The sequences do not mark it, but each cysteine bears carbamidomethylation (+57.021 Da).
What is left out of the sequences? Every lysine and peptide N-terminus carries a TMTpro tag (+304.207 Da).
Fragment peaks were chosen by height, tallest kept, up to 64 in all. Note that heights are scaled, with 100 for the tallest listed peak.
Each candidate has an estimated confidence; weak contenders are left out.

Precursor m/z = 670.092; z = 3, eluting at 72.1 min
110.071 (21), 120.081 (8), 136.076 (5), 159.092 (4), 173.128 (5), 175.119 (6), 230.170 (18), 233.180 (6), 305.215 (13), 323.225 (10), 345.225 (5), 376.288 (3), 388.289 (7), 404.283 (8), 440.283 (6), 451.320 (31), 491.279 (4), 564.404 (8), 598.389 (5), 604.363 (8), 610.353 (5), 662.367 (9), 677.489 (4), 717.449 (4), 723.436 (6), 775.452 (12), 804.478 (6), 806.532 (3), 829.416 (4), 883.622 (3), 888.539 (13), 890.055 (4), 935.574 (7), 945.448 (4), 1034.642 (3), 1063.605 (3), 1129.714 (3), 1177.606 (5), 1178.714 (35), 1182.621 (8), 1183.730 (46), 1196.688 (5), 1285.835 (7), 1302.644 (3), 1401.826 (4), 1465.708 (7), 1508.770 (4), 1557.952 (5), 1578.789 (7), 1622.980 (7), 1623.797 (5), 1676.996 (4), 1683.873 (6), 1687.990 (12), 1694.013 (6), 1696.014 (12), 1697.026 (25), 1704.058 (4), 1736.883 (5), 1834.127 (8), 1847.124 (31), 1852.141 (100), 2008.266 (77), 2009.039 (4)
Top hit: GTFLSTTLKK, 90%
Elemental formula: C74[13C]21H161N15[15N]6O24
Calculated mass: 2007.2550 Da
Explained intensity: 21%
Cleavages seen: 4 of 9
Source protein: Membrane-associated guanylate kinase, WW and PDZ domain-containing protein 2 (Magi2, O88382)
Location: 422-431
Protein's organism: Rattus norvegicus
Observed mass: 2007.254 Da
Residues the ladder does not order: G1-F3, S5-L8
Fragment annotation: [(451.320, "y1 +K"), (883.622, "y2 +K"), (1285.835, "y6"), (610.353, "b3 +GTF"), (723.436, "b4 +L"), (1557.952, "b9"), (2008.266, "prec"), (120.081, "imm. F"), (305.215, "cleaved tag")]

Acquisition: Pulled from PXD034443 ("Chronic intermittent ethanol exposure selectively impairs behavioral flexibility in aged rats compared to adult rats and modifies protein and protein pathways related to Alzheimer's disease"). The sample comes from Rattus norvegicus. Conditions of this sample: material: hippocampus; time: young adult (8 weeks old at start); tmt mix: ethanol gavage and water gavage rats; fraction: 2. The digest was prepared with trypsin. Measured on Q Exactive HF.